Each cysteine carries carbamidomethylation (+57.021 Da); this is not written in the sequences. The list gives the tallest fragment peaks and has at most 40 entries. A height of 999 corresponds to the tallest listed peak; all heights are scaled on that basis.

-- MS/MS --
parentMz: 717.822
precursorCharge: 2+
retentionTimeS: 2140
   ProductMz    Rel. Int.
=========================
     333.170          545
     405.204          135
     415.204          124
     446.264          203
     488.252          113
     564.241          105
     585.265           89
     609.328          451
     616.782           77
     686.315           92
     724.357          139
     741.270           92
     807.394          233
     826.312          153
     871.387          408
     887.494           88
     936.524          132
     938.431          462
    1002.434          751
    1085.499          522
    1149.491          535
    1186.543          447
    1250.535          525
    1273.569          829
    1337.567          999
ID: PSTFMM[+15.9949]DYLADK (confidence 98%)
PTMs: oxidation on M6
Calculated mass: 1433.6207 Da
Intensity explained: 74%
Bond coverage: 8 of 11
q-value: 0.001
Residues the ladder does not order: L9-K12
Annotated peaks:
* 1337.57 = y11
* 1002.43 = y8
* 1149.49 = y9
* 1250.54 = y10
* 1085.50 = y9-64
* 938.43 = y8-64
* 609.33 = y5
* 1186.54 = y10-64
* 871.39 = y7
* 807.39 = y7-64
* 446.26 = y4
* 826.31 = b7
* 724.36 = y6
* 415.20 = b4-18
* 564.24 = b5
* 616.78 = y10-18^2

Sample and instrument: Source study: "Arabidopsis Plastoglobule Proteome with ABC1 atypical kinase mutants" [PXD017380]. Origin (species): Arabidopsis thaliana. Sample conditions: strain: Col-0; time: 2.5 weeks growth; medium: soil, 16 hour photoperiod. The digestion used trypsin. The mass spectrometer was Q Exactive.